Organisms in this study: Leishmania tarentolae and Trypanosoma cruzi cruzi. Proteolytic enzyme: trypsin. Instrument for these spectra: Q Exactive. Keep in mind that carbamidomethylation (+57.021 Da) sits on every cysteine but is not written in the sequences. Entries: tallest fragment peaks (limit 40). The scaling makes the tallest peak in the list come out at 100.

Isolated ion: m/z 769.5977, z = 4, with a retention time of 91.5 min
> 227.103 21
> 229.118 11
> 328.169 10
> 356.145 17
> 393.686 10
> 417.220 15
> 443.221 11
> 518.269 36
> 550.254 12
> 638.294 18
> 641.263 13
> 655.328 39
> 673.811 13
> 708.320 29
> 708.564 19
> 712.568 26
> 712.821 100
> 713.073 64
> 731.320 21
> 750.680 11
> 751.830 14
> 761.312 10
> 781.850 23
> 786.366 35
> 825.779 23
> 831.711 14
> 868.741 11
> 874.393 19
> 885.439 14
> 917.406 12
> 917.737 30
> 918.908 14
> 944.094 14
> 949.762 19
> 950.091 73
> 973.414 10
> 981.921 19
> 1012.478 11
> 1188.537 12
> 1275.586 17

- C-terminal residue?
  That is arginine (R).

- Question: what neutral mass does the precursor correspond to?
  3074.362 Da; that is (m/z − 1.00728) times 4.

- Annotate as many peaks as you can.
  417.22 [y4], 518.27 [y5 +T], 655.33 [y6 +H], 328.17 [y6^2], 786.37 [y7 +M], 393.69 [y7^2], 885.44 [y8 +V], 443.22 [y8^2], 1188.54 [y11 +STD], 1275.59 [y12 +S], 638.29 [y12^2], 673.81 [y13^2 +A], 731.32 [y14^2 +D], 781.85 [y15^2 +T], 874.39 [y24^3], 917.41 [y25^3 +E], 949.76 [y26^3 +P], 712.57 [y26^4], 229.12 [b2 +EV], 944.09 [b26^3], 356.15 [int(PEE)], 917.74 [y25^3+i]

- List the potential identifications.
  EVPEENETRGVSWTDASSTDVMHTGNAR
Conf.: 0.99